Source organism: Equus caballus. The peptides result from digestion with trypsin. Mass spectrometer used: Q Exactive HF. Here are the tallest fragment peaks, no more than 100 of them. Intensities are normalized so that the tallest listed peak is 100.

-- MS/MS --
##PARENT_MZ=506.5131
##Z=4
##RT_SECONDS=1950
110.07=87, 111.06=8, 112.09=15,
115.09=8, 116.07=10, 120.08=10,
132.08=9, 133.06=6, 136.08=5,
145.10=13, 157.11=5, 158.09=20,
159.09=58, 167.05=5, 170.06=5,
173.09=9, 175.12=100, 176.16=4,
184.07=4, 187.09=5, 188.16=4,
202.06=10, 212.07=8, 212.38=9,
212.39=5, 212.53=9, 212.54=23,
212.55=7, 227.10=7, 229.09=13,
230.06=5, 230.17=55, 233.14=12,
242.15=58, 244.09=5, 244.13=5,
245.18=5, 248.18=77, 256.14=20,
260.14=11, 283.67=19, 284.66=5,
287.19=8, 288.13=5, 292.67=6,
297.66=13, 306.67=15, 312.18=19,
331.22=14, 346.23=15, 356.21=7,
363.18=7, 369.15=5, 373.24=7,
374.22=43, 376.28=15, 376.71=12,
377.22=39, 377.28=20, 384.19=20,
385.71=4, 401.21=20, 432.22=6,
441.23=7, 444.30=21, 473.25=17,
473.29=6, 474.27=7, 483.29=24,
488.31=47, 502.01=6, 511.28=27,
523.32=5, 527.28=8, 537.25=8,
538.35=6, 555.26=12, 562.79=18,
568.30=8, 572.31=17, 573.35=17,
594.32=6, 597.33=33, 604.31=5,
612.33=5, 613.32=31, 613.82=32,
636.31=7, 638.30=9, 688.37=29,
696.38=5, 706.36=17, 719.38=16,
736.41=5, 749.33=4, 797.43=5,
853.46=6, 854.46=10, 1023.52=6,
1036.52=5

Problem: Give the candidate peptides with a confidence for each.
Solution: [TMT6plex]-GSHTWTAANDRPVPER
Certainty: 99%

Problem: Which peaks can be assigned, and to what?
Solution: {"y(1)": 175.12, "immonium H": 110.07, "immonium W": 159.09, "intact tag": 230.17, "b(2)": 374.22, "y(6)(2+)": 377.22, "y(5)": 597.33, "y(11)(2+) isotope": 613.82, "y(11)(2+)": 613.32, "b(3)": 511.28, "a(3)": 483.29, "y(3)-NH3": 384.19, "b(3)(2+)": 256.14, "y(3)": 401.21, "y(1)-NH3": 158.09, "y(10)(2+)": 562.79, "y(12)(2+)": 706.36, "immonium R-NH3": 112.09, "a(2)": 346.23, "b(4)(2+)": 306.67, "b(4)-H2O(2+)": 297.66, "TA-CO internal": 145.10, "TW-CO internal": 260.14, "TA internal": 173.09, "b(1)": 287.19, "y(9)(2+)": 527.28, "b(2)-H2O": 356.21, "b(6)-H2O(2+)": 441.23, "PE internal": 227.10, "b(8)-H2O": 1023.52, "b(4)-H2O": 594.32, "precursor-H2O(4+)": 502.01, "y(11)-H2O(2+)": 604.31, "TW internal": 288.13, "y(9)-NH3": 1036.52, "b(4)": 612.33, "y(6)-NH3": 736.41, "TAA internal": 244.13, "y(1)-H2O": 157.11}